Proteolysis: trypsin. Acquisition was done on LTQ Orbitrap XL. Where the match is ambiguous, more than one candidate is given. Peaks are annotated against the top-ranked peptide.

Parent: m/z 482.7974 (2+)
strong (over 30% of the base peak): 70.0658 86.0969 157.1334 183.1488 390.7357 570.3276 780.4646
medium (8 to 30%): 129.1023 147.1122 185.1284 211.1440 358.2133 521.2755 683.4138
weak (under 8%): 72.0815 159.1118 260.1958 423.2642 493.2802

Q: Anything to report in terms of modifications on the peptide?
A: No.

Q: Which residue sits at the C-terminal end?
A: Lysine [K].

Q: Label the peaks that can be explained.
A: {"147.11": "y1", "260.20": "y2", "423.26": "y3", "570.33": "y4", "683.41": "y5", "780.46": "y6", "390.74": "y6²⁺", "185.13": "b2", "129.10": "y1-H2O", "157.13": "a2", "183.15": "internal-LP-CO", "211.14": "internal-LP", "358.21": "internal-PLF", "521.28": "internal-PLFY", "70.07": "imm. P", "86.10": "imm. L/I"}

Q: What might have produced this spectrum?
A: ALPLFYLK - confident

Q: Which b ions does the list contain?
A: b2.

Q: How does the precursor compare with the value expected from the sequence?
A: The mass error is +0.9 ppm, as the calculated m/z is 482.7969.

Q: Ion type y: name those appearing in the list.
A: y1, y2, y3, y4, y5 and y6.

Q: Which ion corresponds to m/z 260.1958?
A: The peak at m/z 260.1958 is assigned to y2, which represents the last 2 residues (LK), charge 1+.